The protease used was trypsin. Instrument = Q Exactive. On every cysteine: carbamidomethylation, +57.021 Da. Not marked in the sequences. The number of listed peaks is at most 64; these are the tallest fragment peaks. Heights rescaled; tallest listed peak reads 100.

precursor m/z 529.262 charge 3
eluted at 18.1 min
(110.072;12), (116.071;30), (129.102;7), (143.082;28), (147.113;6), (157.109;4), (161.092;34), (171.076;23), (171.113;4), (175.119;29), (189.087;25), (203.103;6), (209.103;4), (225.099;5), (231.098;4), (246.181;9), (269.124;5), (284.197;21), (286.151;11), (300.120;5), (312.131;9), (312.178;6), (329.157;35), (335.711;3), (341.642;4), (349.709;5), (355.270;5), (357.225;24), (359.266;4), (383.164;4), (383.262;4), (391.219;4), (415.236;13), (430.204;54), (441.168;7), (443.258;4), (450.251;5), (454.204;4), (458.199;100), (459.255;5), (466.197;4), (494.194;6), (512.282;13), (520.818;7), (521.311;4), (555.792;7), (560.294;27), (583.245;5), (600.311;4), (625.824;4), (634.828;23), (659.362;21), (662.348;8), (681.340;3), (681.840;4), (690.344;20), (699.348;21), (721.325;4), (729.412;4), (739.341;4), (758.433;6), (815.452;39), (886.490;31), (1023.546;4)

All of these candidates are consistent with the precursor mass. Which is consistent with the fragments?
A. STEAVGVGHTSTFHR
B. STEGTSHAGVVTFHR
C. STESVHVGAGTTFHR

Final answer: B, STEGTSHAGVVTFHR.

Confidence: 99%
Assigned peaks: y1 at 175.119 | y2 at 312.178 | y4 at 560.294 | y5 at 659.362 | y6 at 758.433 | y7 at 815.452 | y8 at 886.490 | y9 at 1023.546 | y9++ at 512.282 | y10++ at 555.792 | y12++ at 634.828 | y13++ at 699.348 | b2 at 189.087 | y1-H2O at 157.109 | y12-H2O++ at 625.824 | y13-H2O++ at 690.344 | b2-H2O at 171.076 | b3-H2O at 300.120 | b7-H2O++ at 341.642 | a2 at 161.092 | TE-CO internal at 203.103 | HA internal at 209.103 | SH internal at 225.099 | TE internal at 231.098 | imm. H at 110.072